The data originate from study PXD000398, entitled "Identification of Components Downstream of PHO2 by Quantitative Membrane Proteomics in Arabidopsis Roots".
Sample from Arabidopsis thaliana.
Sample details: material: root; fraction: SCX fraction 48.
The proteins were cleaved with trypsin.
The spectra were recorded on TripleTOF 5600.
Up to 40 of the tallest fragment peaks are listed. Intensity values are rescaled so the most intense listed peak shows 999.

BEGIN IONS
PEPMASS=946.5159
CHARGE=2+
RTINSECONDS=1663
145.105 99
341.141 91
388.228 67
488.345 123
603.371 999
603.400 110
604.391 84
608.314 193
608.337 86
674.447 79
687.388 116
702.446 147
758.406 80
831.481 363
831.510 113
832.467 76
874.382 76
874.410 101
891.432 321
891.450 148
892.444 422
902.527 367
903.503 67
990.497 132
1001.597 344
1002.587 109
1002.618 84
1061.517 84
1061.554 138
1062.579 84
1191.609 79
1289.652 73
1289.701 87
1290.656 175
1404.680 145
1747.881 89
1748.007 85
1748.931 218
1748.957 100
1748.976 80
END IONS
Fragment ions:
mz,ion
608.314,y5
891.432,y8
990.497,y9
1061.554,y10
1289.652,y12
1404.680,y13
488.345,b2
603.371,b3
702.446,b4
831.481,b5
902.527,b6
1001.597,b7
874.410,y8-NH3
674.447,a4
Potential peptides:
- (itraq4)-AK(itraq4)DVEAVPGEGFQTR (0.99)
Formula: C77[13C]6H134N22[15N]2O26; Matched intensity: 55%; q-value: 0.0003; Measured neutral mass: 1891.017 Da; Residues whose order the peaks leave open: A1-K2, P8-E10, G11-R15